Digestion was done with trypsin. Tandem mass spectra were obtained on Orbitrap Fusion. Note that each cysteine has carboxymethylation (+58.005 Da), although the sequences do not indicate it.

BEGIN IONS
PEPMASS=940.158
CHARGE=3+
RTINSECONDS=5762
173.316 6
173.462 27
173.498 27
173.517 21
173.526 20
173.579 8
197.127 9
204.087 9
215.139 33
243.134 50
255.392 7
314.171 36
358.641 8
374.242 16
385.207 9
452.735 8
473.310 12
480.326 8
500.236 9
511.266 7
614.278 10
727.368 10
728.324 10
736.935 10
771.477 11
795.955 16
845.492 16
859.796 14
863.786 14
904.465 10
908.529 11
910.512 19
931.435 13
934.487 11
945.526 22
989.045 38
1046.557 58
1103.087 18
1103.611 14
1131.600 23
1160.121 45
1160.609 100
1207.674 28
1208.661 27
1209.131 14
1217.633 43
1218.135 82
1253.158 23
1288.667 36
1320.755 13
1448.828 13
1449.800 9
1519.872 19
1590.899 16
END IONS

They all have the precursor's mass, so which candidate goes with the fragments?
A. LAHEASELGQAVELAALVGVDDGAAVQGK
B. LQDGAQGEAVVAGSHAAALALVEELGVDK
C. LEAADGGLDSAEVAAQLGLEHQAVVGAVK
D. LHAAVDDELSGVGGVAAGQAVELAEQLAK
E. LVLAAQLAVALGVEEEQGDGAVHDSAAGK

Best fit: C

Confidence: 99%
Assignments:
y4	374.24
y5	473.31
y8	771.48
y9	908.53
y12	1207.67
y13	1320.76
y14	1448.83
y15	1519.87
y16	1590.90
y16 2+	795.96
y17 2+	845.49
y19 2+	945.53
y20 2+	989.05
y21 2+	1046.56
y22 2+	1103.09
y23 2+	1131.60
y24 2+	1160.12
y25 2+	1217.63
y26 2+	1253.16
y27 2+	1288.67
b2	243.13
b3	314.17
b4	385.21
b5	500.24
b7	614.28
b8	727.37
y25-NH3 2+	1209.13
a2	215.14
precursor-NH3 3+	934.49
y25 2+ isotope	1218.14